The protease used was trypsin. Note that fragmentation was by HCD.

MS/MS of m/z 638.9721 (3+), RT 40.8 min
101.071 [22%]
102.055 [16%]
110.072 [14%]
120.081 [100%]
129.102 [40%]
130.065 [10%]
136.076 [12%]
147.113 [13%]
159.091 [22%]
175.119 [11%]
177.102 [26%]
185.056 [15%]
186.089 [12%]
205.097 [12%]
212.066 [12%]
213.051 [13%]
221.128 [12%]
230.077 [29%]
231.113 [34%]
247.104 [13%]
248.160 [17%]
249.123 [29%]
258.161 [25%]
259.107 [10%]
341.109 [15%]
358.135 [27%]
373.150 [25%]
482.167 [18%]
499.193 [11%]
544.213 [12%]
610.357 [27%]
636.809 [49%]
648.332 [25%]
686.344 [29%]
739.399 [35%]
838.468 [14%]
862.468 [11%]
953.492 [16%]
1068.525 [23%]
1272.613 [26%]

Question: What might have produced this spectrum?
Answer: DNQWVGFDDVESFKTK, very high

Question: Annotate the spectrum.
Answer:
ion	m/z
immonium Q	101.07
immonium E	102.06
immonium F	120.08
y1-H2O	129.10
y1	147.11
immonium W	159.09
internal-GF-CO	177.10
internal-GF	205.10
b2-H2O	212.07
b2-NH3	213.05
b2	230.08
y2	248.16
b3-NH3	341.11
b3	358.14
b4	544.21
y5	610.36
y11^2+	636.81
y12^2+	686.34
y6	739.40
y7	838.47
y8	953.49
y9	1068.53
y11	1272.61

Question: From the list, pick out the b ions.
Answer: b2, b3 and b4.